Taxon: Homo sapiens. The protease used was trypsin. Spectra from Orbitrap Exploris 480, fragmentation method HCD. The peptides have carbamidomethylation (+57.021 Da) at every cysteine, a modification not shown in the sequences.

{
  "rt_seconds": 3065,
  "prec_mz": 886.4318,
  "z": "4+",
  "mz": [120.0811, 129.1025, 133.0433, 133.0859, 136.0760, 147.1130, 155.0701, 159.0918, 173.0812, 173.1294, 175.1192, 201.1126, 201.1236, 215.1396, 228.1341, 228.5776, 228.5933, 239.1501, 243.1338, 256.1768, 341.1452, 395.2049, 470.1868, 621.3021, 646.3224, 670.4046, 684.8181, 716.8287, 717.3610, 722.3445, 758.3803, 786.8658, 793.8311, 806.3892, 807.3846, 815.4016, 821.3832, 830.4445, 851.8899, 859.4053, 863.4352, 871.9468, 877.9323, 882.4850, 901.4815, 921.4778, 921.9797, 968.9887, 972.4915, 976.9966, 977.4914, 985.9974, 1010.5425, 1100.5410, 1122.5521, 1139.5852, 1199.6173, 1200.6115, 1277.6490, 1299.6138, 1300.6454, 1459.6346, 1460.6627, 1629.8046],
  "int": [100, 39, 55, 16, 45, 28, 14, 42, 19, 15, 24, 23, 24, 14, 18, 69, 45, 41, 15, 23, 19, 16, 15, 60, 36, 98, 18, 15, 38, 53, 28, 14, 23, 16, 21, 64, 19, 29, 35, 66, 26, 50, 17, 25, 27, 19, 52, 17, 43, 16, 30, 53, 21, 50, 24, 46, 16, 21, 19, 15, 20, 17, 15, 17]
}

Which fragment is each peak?
175.1192 = y1 +R; 395.2049 = y3 +GY; 621.3021 = y5 +PE; 722.3445 = y6 +T; 859.4053 = y7 +H; 972.4915 = y8 +L; 1100.5410 = y9 +Q; 1199.6173 = y10 +V; 1300.6454 = y11 +T; 758.3803 = y13²⁺ +NT; 1629.8046 = y14 +N; 815.4016 = y14²⁺; 871.9468 = y15²⁺ +I; 921.4778 = y16²⁺ +V; 985.9974 = y17²⁺ +E; 1122.5521 = y19²⁺ +CI; 256.1768 = b2 +VR; 670.4046 = b6; 882.4850 = b8 +PD; 1010.5425 = b9 +Q; 1139.5852 = b10 +E; 1299.6138 = b11 +C; 1459.6346 = b12 +C; 786.8658 = b13²⁺ +I; 806.3892 = y14-H2O²⁺; 863.4352 = y15-NH3²⁺; 976.9966 = y17-H2O²⁺; 977.4914 = y17-NH3²⁺; 239.1501 = b2-NH3; 120.0811 = b2-NH3²⁺; 173.1294 = internal TV-CO; 201.1236 = internal TV; 215.1396 = internal IE-CO; 228.1341 = internal IN; 243.1338 = internal IE; 341.1452 = internal PDQ; 470.1868 = internal PDQE; 133.0433 = imm(C(cam)); 136.0760 = imm(Y); 1200.6115 = y10 M+1

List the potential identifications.
VRPLGFPDQECCIEVINNTTVQLHTPEGYR [firm]

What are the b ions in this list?
b2, b6, b8, b9, b10, b11, b12 and b13.

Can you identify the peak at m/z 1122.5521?
m/z: 1122.5521 | Ion: y19²⁺ | Description: the last 19 residues (CIEVINNTTVQLHTPEGYR), charge 2+

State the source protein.
Kinesin-like protein KIF23 (KIF23, Q02241), residues 32 to 61.